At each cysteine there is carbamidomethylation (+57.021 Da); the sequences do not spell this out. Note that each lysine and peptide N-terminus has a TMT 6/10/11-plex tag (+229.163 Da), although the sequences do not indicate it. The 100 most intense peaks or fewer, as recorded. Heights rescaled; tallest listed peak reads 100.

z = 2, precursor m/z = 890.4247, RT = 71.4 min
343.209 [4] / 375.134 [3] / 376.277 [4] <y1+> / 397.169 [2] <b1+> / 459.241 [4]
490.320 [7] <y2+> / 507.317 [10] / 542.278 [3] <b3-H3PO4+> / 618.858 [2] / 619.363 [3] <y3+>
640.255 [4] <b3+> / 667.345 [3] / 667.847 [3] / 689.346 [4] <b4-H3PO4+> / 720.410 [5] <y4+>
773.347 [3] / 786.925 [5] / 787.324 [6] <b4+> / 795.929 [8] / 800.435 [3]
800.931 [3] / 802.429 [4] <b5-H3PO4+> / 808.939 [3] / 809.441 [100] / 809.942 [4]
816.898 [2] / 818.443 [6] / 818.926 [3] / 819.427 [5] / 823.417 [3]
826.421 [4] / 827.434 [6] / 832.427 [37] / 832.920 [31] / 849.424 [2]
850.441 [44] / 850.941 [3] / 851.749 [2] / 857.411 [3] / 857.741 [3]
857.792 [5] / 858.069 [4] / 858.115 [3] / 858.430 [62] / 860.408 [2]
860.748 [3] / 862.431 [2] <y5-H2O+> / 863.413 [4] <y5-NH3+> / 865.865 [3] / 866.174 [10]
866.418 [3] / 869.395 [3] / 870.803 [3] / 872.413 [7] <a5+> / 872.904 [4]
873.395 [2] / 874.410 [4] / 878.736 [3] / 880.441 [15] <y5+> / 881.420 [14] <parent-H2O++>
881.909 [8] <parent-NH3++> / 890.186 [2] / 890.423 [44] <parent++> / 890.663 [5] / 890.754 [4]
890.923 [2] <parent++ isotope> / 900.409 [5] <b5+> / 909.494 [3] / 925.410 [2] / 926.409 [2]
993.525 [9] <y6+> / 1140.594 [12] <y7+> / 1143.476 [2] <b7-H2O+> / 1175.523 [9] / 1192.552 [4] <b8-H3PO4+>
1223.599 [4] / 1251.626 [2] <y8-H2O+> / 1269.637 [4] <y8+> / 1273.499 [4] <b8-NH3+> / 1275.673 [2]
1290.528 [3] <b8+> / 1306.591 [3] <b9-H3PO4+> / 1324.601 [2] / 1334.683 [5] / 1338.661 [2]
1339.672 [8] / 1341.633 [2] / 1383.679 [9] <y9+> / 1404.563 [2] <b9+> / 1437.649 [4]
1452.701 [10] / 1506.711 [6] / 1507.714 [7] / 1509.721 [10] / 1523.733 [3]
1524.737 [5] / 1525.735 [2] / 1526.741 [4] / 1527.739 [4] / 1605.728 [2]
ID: S(ph)NEFICTENK
Posterior probability: 0.99
Next best: none
Molecular formula: C67[13C]8H121N16[15N]2O27PS
Monoisotopic mass: 1778.8316 Da
Mass error: +1.8 ppm
Intensity explained: 27%
Protein: DNA repair protein RAD2, putative (PF3D7_0206000, O96154)
Residues whose order the peaks leave open: none

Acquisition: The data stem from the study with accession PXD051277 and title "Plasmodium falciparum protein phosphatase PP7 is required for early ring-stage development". Material from Plasmodium falciparum 3D7 was analysed. Sample conditions: strain: 3D7 DiCre PP7-HA:loxP; material: schizonts (saponin-lysed parasite pellet); medium: RPMI 1640 with Albumax II in human erythrocytes; extract: SMOAC phosphopeptide enrichment, basic reversed-phase fractionation; tmt channels: vehicle (DMSO) vs rapamycin-induced PP7 disruption, 5 each; fraction: fraction 4. Enzyme used for proteolysis: trypsin. The mass spectrometer used was Orbitrap Eclipse, with CID as the fragmentation method.